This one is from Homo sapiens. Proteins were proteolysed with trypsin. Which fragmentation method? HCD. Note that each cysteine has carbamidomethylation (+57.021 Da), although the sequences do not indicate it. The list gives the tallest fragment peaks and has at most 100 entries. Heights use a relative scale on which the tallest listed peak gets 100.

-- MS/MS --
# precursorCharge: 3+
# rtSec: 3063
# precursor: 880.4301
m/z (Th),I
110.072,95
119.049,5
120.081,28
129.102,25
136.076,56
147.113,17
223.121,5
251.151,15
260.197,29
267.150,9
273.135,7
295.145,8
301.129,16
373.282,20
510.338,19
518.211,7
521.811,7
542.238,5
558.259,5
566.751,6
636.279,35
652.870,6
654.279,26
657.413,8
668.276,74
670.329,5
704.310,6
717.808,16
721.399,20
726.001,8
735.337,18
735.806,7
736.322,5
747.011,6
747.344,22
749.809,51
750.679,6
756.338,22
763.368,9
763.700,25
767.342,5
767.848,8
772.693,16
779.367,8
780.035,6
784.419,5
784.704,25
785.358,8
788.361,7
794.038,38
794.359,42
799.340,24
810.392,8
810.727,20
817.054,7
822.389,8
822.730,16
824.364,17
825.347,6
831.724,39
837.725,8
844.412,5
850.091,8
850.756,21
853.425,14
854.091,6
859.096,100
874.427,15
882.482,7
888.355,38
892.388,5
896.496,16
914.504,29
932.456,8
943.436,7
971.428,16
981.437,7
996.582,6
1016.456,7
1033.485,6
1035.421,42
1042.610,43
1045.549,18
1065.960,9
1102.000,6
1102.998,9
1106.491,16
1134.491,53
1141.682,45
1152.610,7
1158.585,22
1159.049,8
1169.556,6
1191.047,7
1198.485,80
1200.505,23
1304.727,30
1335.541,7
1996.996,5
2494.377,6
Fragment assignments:
| m/z | ion |
|---|---|
| 147.11 | y1 +K |
| 260.20 | y2 +L |
| 373.28 | y3 +L |
| 510.34 | y4 +H |
| 657.41 | y5 +F |
| 914.50 | y7 +EQ |
| 1042.61 | y8 +K |
| 521.81 | y8^2 |
| 1141.68 | y9 +V |
| 1304.73 | y10 +Y |
| 652.87 | y10^2 |
| 721.40 | y11^2 +H |
| 888.36 | b6 |
| 1035.42 | b7 +F |
| 518.21 | b7^2 |
| 1198.49 | b8 +Y |
| 1335.54 | b9 +H |
| 668.28 | b9^2 |
| 749.81 | b10^2 +Y |
| 799.34 | b11^2 +V |
| 129.10 | y1-18 |
| 896.50 | y7-18 |
| 971.43 | b7-64 |
| 1134.49 | b8-64 |
| 859.10 | precursor-64^3 |
| 874.43 | precursor-18^3 |
| 251.15 | int. HL |
| 273.14 | int. YH-28 |
| 301.13 | int. YH |
| 542.24 | int. EQFH |
| 110.07 | Imm-H |
| 120.08 | Imm-F |
| 136.08 | Imm-Y |
Proposed peptide: M(+15.99)RYEYEFYHYVKEQFHLLK
Probability correct: 0.99
Modifications: oxidation on M1
Formula: C126H175N29O32S
Calculated monoisotopic mass: 2638.2679 Da
Error: +0.2 ppm
Matched intensity: 57%
Species: Homo sapiens
Measured neutral mass: 2638.268 Da